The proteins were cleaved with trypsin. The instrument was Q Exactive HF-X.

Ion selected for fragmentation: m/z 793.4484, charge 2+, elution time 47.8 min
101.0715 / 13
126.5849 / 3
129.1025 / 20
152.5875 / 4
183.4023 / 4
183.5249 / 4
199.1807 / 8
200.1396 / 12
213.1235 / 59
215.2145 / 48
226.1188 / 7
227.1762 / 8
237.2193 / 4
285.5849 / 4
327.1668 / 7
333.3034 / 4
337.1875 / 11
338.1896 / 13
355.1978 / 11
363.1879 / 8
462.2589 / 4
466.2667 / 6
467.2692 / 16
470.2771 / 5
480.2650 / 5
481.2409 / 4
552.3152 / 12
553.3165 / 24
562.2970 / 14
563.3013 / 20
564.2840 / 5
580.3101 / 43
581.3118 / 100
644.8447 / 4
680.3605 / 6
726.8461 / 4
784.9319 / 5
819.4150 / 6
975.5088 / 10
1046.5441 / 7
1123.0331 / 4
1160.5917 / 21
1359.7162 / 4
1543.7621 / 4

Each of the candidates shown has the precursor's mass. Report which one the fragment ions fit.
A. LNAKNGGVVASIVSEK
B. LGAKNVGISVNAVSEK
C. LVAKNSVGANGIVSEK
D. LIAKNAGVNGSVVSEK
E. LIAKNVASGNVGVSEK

Option D. Matching b and y ions: 3 for A, 3 for B, 2 for C, 10 for D and 8 for E.

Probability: 99%
Matched peaks: y1-18 (129.10), a2 (199.18), b2 (227.18), y3 (363.19), y4 (462.26), y13(2+) (644.84), y14(2+) (680.36), parent-17(2+) (784.93), y8 (819.42), y10 (975.51), y11 (1046.54), y12 (1160.59), y14 (1359.72)